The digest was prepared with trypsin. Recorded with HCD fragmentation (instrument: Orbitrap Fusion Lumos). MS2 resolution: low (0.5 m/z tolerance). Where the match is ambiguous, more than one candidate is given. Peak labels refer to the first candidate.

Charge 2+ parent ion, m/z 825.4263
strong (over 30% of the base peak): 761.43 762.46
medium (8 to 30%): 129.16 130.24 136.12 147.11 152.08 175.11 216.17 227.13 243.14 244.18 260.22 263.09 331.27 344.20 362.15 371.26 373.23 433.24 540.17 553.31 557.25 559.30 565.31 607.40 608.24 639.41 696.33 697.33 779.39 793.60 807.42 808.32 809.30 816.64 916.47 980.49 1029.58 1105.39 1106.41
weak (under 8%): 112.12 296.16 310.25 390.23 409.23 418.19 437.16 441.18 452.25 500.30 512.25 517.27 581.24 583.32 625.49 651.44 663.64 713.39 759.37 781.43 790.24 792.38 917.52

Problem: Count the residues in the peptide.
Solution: Residue count: 15.

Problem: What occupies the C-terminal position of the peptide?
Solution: It is lysine (K).

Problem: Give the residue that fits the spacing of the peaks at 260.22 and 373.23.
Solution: Observed 113.01, residue mass 113.08, matched to leucine or isoleucine (L/I).

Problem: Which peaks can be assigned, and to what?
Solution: 147.11 (y(1)) | 260.22 (y(2)) | 373.23 (y(3)) | 559.30 (y(5)) | 696.33 (y(6)) | 980.49 (y(8)) | 761.43 (y(13)++) | 243.14 (b(3)) | 344.20 (b(4)) | 557.25 (b(6)) | 807.42 (b(8)) | 639.41 (b(12)++) | 441.18 (b(5)-NH3) | 540.17 (b(6)-NH3) | 779.39 (a(8)) | 129.16 (b(2) or y(1)-H2O) | 816.64 (p-H2O++) | 697.33 (y(6) iso1)

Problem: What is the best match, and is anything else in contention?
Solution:
#1 AGNTNVIHM[+15.9949]HGELLK (0.99)

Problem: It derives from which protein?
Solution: NAD-dependent protein deacylase (cobB, Q8X8E0), residues 138 to 152.

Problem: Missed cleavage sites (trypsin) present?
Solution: No, none.

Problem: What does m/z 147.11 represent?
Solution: At m/z 147.11: y(1), corresponding to the last residue (K), charge 1+.

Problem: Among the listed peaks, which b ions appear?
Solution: b3, b4, b6, b8 and b12.